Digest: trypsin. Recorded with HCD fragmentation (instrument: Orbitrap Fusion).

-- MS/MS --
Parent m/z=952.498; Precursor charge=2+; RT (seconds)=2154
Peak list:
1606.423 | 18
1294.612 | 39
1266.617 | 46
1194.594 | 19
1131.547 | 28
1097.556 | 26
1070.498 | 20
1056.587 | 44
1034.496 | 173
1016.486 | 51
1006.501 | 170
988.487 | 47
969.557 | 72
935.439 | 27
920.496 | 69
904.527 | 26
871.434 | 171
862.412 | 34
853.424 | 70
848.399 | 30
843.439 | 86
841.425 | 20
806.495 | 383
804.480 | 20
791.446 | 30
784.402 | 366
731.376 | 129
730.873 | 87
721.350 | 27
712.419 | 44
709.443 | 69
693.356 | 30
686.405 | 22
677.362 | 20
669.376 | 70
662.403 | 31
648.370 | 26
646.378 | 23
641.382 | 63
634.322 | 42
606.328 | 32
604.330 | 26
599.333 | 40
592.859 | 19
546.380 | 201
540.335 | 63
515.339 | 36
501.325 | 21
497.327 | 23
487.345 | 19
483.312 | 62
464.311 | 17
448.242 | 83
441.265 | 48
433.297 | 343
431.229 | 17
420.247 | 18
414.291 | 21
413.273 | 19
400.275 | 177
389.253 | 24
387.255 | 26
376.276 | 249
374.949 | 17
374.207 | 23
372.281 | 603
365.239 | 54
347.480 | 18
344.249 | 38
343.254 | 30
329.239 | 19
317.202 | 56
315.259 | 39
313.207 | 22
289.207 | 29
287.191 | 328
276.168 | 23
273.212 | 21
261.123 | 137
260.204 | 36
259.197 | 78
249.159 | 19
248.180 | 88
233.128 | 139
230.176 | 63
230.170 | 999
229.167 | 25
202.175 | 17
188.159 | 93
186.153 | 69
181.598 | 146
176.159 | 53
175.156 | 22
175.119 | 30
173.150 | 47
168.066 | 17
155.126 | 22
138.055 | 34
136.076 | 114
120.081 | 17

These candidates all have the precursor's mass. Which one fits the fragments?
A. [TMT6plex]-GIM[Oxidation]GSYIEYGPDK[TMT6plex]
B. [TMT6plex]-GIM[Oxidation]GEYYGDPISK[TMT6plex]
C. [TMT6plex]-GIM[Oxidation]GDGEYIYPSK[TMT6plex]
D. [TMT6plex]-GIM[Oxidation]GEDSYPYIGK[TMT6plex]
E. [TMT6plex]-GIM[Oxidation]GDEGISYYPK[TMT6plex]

The answer is D. Matching the b and y ions to the spectrum gives 4 for A, 4 for B, 4 for C, 12 for D and 6 for E.

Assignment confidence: firm, 99%
Peak identities:
ion	m/z
imm(Y)	136.076
tag ion	230.170
a1	259.197
b1	287.191
a2	372.281
internal PYI	374.207
y1	376.276
b2	400.275
internal PYIG	431.229
y2	433.297
b3-CH4SO	483.312
b4-CH4SO	540.335
y3	546.380
b4	604.330
b5-CH4SO	669.376
y4	709.443
b6-CH4SO	784.402
y5	806.495
b6	848.399
b7-CH4SO	871.434
precursor-CH4SO(2+)	920.496
b7	935.439
y6	969.557
b8-CH4SO	1034.496
y7	1056.587
b9-CH4SO	1131.547
b10-CH4SO	1294.612